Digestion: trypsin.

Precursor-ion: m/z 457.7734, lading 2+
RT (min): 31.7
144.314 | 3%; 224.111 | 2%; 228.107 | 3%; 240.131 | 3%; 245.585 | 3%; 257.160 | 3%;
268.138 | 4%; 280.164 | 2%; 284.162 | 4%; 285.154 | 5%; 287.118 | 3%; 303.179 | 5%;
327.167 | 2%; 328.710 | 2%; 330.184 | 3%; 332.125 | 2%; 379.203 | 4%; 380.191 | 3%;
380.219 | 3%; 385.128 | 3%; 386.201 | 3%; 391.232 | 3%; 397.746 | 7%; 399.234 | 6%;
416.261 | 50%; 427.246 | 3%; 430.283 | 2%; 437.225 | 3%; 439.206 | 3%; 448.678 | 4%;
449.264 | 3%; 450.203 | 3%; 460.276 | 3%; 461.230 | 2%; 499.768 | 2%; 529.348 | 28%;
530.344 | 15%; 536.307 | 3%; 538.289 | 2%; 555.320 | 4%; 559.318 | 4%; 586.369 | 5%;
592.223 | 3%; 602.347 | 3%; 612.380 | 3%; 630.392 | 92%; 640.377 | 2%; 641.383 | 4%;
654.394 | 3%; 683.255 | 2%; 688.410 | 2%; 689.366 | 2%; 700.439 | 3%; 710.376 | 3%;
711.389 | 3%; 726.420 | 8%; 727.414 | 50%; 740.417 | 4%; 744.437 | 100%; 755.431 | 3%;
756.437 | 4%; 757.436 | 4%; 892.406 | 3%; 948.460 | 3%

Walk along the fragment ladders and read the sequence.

With m/z 457.7734 and charge 2+, the precursor has a neutral mass of 913.532 Da.

y ladder from the C-terminus, baseline water + proton = 19.018:
y2 303.179: +284.161 = a gap that fits Q + R (order open)
y3 416.261: +113.082 = L/I
y4 529.348: +113.087 = L/I
y5 630.392: +101.044 = T
y6 744.437: +114.045 = N
Between the last y ion and the whole peptide (MH+): 170.10 = L/I with the terminal +57.02

b series, N-terminal end first, starting from the mass of a proton (1.007):
b2 285.154: +284.147 = a gap that fits F + H, or Q + R (order open)
b3 386.201: +101.047 = T
b5 612.380: +226.179 = perhaps L/I + L/I
Gap between the last b ion and the whole peptide (MH+, less water): 284.15 = a gap that fits Q + R (order open)

What the steps support is [Carbamidomethyl]-LNTLL[284.161 Da]; they leave the rest open. I and L are not distinguished.

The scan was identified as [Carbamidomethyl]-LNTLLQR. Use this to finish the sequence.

284.161 Da is QR, whose residues add up to 284.160.
The whole peptide comes to 913.535 Da, against 913.532 measured.

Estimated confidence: fairly confident, 90%
Peak identities:
* 744.437 = y6+
* 630.392 = y5+
* 416.261 = y3+
* 727.414 = y6-NH3+
* 529.348 = y4+
* 726.420 = y6-H2O+
* 399.234 = y3-NH3+
* 303.179 = y2+
* 285.154 = b2+
* 740.417 = b6+
* 449.264 = p-NH3++
* 386.201 = b3+
* 612.380 = b5+
* 257.160 = a2+